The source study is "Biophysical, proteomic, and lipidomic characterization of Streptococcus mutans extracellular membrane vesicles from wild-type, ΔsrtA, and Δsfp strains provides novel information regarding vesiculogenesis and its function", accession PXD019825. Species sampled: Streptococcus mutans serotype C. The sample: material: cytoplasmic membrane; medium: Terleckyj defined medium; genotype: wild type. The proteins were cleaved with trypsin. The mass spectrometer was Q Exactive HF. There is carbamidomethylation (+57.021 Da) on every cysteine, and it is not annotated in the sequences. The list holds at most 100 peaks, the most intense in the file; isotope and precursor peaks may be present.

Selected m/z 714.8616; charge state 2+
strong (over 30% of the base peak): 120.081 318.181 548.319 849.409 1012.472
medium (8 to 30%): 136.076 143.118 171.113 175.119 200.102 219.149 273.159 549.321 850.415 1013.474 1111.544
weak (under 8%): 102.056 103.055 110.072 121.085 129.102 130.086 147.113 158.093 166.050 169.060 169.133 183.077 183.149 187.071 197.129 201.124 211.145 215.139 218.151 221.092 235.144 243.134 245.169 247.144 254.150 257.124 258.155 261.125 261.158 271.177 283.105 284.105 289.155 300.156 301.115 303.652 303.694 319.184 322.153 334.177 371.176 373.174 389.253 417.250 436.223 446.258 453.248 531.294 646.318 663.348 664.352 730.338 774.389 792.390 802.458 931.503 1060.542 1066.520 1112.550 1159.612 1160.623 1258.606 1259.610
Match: GLFVYGEDPYLR, 0.99
PTMs: none
Formula: C68H97N15O19
Precursor mass error: +0.1 ppm
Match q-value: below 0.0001
Protein: UDP-N-acetylmuramate--L-alanine ligase (murC, Q8DSP4)
Observed mass: 1427.709 Da
Order not shown by the fragments: G1-L2, P9-L11
Labelled peaks:
175.119 y1
548.319 y4
663.348 y5
792.390 y6
849.409 y7
1012.472 y8
1111.544 y9
1258.606 y10
171.113 b2
318.181 b3
417.250 b4
158.093 y1-NH3
271.177 y2-NH3
531.294 y4-NH3
646.318 y5-NH3
143.118 a2
389.253 a4
169.060 int(GE-H2O)
187.071 int(GE)
219.149 int(FV-CO)
221.092 int(YG)
247.144 int(FV)
261.125 int(PY)
261.158 int(LF)
102.056 imm(E)
120.081 imm(F)
136.076 imm(Y)
121.085 imm(F) isotope
319.184 b3 isotope
549.321 y4 isotope
664.352 y5 isotope
850.415 y7 isotope
1013.474 y8 isotope
1112.550 y9 isotope
1259.610 y10 isotope
Probably co-isolated: AQGIEIGDSLVEEDKLDIAK, 3+, precursor 715.04. Ions: y1 147.113, b2 200.102, y2 218.151, b3 257.124, y4 446.258, y8 931.503, y10 1159.612